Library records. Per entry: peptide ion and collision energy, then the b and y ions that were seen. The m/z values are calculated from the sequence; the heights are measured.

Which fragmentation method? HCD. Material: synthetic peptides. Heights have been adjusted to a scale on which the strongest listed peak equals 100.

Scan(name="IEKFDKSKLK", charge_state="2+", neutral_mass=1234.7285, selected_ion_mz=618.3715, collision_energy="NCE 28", mz_values=np.array([147.113,243.134,260.197,371.229,475.324,497.308,518.297,545.319,561.830,603.419,633.324,718.446,761.419,865.514,976.546,993.609,1089.630,1122.652]), intensity_values=np.array([43,31,19,6,15,100,10,16,61,25,17,37,7,94,23,61,30,14]), label=["y1","b2","y2","b3","y4","y8^2","b4","b9^2","y9^2","y5","b5","y6","b6","y7","b8","y8","b9","y9"])

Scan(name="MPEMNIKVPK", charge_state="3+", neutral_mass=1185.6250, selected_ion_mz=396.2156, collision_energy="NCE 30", mz_values=np.array([147.113,244.166,343.234,358.143,415.252,471.329,479.773,528.299,584.413,829.496,958.539]), intensity_values=np.array([29,100,16,10,9,9,9,36,2,17,10]), label=["y1","y2","y3","b3","y7^2","y4","y8^2","y9^2","y5","y7","y8"])

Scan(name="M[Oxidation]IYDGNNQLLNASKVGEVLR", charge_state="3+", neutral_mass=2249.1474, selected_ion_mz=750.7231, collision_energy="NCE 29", mz_values=np.array([175.119,261.127,288.203,387.271,424.190,536.809,539.217,573.336,593.351,649.893,672.404,770.944,800.499,827.965,856.476,887.531,913.990,958.568,995.521,1052.063,1072.611,1185.695,1298.779]), intensity_values=np.array([8,31,4,4,12,3,5,15,7,6,11,9,4,9,32,12,39,7,100,4,16,12,7]), label=["y1","b2","y2","y3","b3","y10^2","b4","y5","y11^2","y12^2","y6","y14^2","y7","y15^2","y16^2","y8","y17^2","y9","y18^2","y19^2","y10","y11","y12"])

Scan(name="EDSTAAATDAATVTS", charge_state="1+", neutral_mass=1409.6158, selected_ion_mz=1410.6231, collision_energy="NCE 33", mz_values=np.array([504.194,575.231,646.268,862.342,933.380]), intensity_values=np.array([60,100,67,45,52]), label=["b5","b6","b7","b9","b10"])

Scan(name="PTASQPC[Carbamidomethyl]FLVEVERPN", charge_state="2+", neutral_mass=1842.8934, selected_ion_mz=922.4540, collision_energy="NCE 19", mz_values=np.array([230.114,270.145,357.177,386.215,485.235,515.257,614.326,680.340,743.368,744.369,807.901,823.404,842.437,856.427,873.928,955.521,1002.471,1101.540,1359.673,1487.731,1574.763,1614.794]), intensity_values=np.array([12,7,5,15,60,7,11,16,17,10,26,5,13,11,5,6,7,14,100,9,10,6]), label=["y2","b3","b4","y3","b5","y4","y5","y11^2","y6","y12^2","b14^2","y14^2","y7","b15^2","y15^2","y8","b9","b10","y11","y12","y13","b14"])